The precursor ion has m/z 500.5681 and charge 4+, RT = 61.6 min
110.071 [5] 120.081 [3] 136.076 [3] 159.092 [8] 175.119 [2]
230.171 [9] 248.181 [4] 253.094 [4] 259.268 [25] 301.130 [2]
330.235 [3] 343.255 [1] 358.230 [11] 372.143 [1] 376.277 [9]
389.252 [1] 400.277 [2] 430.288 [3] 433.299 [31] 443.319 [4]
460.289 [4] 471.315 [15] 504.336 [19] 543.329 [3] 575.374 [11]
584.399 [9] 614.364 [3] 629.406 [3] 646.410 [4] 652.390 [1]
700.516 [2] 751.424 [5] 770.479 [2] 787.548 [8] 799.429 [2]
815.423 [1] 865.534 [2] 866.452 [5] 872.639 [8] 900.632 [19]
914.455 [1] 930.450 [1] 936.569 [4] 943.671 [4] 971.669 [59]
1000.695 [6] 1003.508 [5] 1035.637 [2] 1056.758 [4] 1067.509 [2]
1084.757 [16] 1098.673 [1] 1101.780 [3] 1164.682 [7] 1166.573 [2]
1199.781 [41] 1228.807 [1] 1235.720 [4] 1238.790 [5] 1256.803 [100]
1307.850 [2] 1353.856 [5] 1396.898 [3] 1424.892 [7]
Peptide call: (tmt)-K(tmt)LSIAIDGPAAAGK(tmt)
Reliability: 0.99
PTMs: a TMT 6/10/11-plex tag on the N-terminus, a TMT 6/10/11-plex tag on K1 and a TMT 6/10/11-plex tag on K14 | Formula: C82[13C]12H162N19[15N]3O24 | Error: -0.7 ppm | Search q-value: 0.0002 | Protein match: Cytidylate kinase (cmk, P38493) | Location: 4-17 | Organism: Bacillus subtilis | Observed mass: 1998.243 Da
Annotation: intact tag at 230.17 | y1 at 376.28 | y2 at 433.30 | y3 at 504.34 | y4 at 575.37 | y5 at 646.41 | b2 at 700.52 | b3 at 787.55 | a4 at 872.64 | b4 at 900.63 | a5 at 943.67 | b5 at 971.67 | a6 at 1056.76 | b6 at 1084.76 | b7 at 1199.78 | a8 at 1228.81 | b8-H2O at 1238.79 | b8 at 1256.80 | b9 at 1353.86 | a10 at 1396.90 | b10 at 1424.89

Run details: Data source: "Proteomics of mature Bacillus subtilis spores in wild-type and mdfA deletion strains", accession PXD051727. The sample derives from Bacillus subtilis PY79. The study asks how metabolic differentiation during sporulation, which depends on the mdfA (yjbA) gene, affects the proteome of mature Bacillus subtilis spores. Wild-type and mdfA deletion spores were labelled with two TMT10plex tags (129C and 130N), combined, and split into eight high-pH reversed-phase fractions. Experimental condition: strain: PY79; material: mature spores; extract: high pH reversed-phase peptide fraction; fraction: 7. Cleaved with trypsin. Instrument used: Orbitrap Fusion.